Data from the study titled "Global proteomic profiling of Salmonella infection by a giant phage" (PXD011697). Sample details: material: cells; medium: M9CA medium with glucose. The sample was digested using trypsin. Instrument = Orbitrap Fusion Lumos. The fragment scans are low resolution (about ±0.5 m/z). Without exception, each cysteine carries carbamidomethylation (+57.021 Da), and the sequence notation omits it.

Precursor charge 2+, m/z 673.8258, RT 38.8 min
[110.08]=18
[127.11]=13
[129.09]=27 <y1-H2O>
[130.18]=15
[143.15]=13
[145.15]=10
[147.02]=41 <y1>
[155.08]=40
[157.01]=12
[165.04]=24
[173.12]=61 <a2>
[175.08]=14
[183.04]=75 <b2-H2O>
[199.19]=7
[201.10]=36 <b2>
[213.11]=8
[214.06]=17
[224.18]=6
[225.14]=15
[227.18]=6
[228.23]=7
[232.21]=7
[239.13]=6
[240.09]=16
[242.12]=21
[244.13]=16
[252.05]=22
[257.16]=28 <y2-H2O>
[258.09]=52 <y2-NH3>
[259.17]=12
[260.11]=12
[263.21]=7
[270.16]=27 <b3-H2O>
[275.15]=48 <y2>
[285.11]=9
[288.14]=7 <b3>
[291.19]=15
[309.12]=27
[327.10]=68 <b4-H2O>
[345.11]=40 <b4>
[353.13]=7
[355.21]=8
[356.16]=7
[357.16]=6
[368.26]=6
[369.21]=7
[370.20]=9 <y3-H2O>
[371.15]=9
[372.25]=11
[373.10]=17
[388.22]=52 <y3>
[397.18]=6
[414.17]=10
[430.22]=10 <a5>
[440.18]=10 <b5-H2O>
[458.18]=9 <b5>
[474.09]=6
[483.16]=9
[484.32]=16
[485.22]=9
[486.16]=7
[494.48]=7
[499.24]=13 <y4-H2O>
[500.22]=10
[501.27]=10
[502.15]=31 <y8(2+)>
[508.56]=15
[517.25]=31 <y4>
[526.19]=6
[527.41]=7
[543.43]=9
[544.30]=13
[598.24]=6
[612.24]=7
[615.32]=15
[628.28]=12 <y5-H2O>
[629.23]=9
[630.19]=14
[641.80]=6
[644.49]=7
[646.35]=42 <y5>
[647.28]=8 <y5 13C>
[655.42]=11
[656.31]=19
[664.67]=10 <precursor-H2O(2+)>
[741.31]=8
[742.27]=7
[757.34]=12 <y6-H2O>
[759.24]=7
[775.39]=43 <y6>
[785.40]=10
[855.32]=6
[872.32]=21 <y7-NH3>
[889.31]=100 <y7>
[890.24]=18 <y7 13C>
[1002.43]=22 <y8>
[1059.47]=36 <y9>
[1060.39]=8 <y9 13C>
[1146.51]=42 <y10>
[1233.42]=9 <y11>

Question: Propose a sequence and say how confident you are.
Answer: [+42.0106]-ASSGLNEEEIQK (0.90)

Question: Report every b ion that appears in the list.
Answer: b2, b3, b4 and b5.

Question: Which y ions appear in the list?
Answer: y1, y2, y3, y4, y5, y6, y7, y8, y9, y10 and y11.

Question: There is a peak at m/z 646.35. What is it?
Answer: That's y5 at m/z 646.35, in other words the last 5 residues (EEIQK), charge 1+.